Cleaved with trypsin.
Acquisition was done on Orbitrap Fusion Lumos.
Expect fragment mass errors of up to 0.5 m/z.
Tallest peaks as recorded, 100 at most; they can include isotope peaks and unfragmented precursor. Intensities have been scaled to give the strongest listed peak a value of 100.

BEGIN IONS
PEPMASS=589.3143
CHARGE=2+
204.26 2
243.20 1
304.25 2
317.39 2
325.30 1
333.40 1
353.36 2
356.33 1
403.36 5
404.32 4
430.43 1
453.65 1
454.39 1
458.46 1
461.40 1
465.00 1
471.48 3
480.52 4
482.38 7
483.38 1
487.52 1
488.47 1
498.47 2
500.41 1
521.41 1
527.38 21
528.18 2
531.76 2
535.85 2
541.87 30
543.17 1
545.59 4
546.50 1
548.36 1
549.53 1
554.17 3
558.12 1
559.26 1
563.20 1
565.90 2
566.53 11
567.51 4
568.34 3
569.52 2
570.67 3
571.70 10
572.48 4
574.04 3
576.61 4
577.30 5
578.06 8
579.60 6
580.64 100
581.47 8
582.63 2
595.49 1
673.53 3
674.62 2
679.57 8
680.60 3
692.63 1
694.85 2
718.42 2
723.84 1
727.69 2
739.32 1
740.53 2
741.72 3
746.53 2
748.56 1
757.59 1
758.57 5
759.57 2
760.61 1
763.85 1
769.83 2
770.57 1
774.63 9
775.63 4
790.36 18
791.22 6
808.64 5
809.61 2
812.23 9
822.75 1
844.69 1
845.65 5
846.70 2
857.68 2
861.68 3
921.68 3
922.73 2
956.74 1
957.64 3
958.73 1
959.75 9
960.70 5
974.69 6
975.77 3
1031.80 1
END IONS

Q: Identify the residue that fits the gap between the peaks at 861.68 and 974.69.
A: Observed difference: 113.01. Matching residue: leucine or isoleucine (L/I). Residue mass: 113.08.

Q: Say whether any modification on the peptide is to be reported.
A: None to report.

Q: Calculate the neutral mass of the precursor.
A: Neutral mass: 1176.614 Da; formula: (m/z − 1.00728) × 2.

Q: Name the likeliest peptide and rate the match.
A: AFNATQDLIGK
Estimated confidence: almost certain

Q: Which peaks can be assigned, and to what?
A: y6 673.53; y7 774.63; y8 845.65; y9 959.75; y9++ 480.52; b4 404.32; b8 861.68; b9 974.69; y5-H2O 527.38; b9-NH3 957.64; precursor-H2O++ 580.64; y6 isotope 674.62; y7 isotope 775.63; y8 isotope 846.70; b9-NH3 isotope 958.73; y9 isotope 960.70; b9 isotope 975.77

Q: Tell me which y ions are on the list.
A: y6, y7, y8 and y9.

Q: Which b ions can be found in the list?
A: b4, b8 and b9.